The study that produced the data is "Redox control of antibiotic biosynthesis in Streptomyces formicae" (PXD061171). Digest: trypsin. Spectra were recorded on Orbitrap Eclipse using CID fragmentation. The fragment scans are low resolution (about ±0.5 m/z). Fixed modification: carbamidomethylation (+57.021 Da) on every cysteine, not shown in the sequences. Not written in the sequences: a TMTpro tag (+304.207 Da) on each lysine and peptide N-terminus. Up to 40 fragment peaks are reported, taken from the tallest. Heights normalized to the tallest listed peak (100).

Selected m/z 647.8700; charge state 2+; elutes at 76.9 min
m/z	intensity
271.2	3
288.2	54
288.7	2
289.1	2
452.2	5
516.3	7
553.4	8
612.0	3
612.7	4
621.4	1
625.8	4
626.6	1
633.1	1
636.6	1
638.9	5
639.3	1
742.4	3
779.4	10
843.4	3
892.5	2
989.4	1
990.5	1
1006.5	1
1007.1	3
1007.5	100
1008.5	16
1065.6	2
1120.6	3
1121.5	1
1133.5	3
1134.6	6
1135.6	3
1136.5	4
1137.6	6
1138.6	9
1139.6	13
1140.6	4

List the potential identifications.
{"FTPELDLR": "confident"}

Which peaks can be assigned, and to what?
288.2 (y2); 516.3 (y4); 742.4 (y6); 843.4 (y7); 452.2 (b1); 553.4 (b2); 779.4 (b4); 892.5 (b5); 1007.5 (b6); 1120.6 (b7); 271.2 (y2-NH3); 638.9 (p-H2O^2); 1008.5 (b6+i); 1121.5 (b7+i)

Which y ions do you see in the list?
y2, y4, y6 and y7.

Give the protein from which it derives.
Peptidase S8/S53 domain-containing protein (KY5_3092, A0A291Q8I4), residues 1024 to 1031.

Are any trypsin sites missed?
Zero.

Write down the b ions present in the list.
b1, b2, b4, b5, b6 and b7.